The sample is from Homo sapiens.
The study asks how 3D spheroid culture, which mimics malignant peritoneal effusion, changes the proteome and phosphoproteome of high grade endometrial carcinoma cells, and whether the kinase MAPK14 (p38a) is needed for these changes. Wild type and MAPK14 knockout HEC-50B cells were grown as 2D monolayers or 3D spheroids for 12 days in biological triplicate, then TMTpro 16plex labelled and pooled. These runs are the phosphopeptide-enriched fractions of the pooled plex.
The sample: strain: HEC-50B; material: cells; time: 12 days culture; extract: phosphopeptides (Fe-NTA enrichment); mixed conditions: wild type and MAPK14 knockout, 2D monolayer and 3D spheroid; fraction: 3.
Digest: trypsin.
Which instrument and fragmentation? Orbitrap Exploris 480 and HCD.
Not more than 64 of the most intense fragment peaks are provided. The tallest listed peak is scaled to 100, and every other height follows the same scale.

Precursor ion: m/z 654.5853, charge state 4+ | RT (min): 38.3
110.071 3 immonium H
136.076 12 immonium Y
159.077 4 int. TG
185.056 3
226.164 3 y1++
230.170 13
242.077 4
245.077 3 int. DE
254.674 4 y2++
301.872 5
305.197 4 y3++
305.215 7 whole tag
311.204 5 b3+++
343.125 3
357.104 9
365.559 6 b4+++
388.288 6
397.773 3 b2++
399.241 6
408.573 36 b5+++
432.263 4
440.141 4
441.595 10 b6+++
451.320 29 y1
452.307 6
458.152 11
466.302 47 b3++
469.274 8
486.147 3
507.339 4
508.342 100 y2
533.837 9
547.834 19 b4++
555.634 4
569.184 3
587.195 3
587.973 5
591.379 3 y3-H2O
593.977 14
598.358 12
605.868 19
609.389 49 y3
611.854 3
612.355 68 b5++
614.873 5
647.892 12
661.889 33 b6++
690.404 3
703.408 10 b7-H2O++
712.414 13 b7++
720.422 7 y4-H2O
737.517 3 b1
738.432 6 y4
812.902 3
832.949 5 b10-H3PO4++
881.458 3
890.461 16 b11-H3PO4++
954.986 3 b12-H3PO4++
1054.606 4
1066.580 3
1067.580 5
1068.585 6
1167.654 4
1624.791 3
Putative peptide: [TMTpro]-K[TMTpro]GHYEVTGS[Phospho]DDETGK[TMTpro] (0.70); [TMTpro]-K[TMTpro]GHYEVT[Phospho]GSDDETGK[TMTpro] (0.25)
From protein: Neuroblast differentiation-associated protein AHNAK (AHNAK, Q09666); Organism: Homo sapiens; Precursor neutral mass: 2614.312 Da